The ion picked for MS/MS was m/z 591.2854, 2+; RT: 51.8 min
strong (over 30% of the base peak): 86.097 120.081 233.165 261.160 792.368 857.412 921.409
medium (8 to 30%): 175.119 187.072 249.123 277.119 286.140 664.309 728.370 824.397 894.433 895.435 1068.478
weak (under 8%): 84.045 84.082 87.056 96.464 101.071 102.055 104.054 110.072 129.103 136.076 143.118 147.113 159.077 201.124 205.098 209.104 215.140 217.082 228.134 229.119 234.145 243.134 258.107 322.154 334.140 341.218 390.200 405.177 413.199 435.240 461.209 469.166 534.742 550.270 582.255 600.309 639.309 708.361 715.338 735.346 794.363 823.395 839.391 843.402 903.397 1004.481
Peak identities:
84.045: E-H2O immonium
86.097: L/I immonium
87.056: N immonium
102.055: E immonium
104.054: M immonium
120.081: F immonium
159.077: int EG-CO
175.119: y1
187.072: int EG
201.124: int DI-CO
229.119: int DI
233.165: a2
249.123: int FE-CO
258.107: int EGA
261.160: b2
277.119: int FE
322.154: y2
334.140: int FEG
390.200: b3
405.177: int FEGA
435.240: y3
461.209: y8^2
534.742: y9^2
550.270: y4
600.309: y5-CH4SO
664.309: y5
728.370: y7-CH4SO
735.346: y6
792.368: y7
857.412: y8-CH4SO
903.397: y8-H2O
921.409: y8
1004.481: y9-CH4SO
1068.478: y9
Rank 1: IFEGANDIM(ox)R
Match confidence: very strong
Other candidates: n/a
Mods: oxidation on M9 | Mass error: +1.3 ppm | Share of listed intensity explained: 80% | Bond coverage: 9 of 9 | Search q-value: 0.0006 | Neutral mass: 1180.556 Da | Residues the ladder does not order: none

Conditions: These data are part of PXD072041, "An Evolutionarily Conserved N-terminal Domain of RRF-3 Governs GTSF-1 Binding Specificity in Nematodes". Species listed for the study: Caenorhabditis briggsae and Pristionchus pacificus. The sample: material: whole animals (gravid adults); genotype: wild type; treatment: IgG control (rabbit IgG); time: adult; extract: immunoprecipitation. Proteins were subjected to digestion with trypsin. Instrument and fragmentation method: Q Exactive Plus, HCD.